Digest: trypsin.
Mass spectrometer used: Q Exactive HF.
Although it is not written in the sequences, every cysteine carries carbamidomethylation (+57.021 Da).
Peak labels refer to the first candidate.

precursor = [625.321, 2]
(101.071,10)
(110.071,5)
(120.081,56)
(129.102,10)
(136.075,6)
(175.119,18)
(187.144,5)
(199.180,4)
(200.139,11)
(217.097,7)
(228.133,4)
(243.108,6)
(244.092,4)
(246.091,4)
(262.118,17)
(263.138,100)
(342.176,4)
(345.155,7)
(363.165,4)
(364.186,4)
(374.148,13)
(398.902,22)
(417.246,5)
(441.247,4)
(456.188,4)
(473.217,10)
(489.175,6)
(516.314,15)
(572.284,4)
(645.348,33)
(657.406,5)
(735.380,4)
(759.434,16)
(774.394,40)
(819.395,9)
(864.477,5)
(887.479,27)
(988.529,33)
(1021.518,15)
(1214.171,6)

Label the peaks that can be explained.
120.081: immonium F, 175.119: y1, 262.118: b2, 345.155: b3-H2O, 363.165: b3, 417.246: y3, 516.314: y4, 645.348: y5, 774.394: y6, 887.479: y7, 988.529: y8

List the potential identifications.
FNTLEEVIER, 99%

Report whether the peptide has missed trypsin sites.
No missed sites.

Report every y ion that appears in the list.
y1, y3, y4, y5, y6, y7 and y8.

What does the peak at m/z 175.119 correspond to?
m/z 175.119, ion y1, the last residue (R), charge 1+.

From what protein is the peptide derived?
Aldehyde dehydrogenase,putative (G4LWI3), residues 401 to 410 (not unique: other genes encoding it, 2).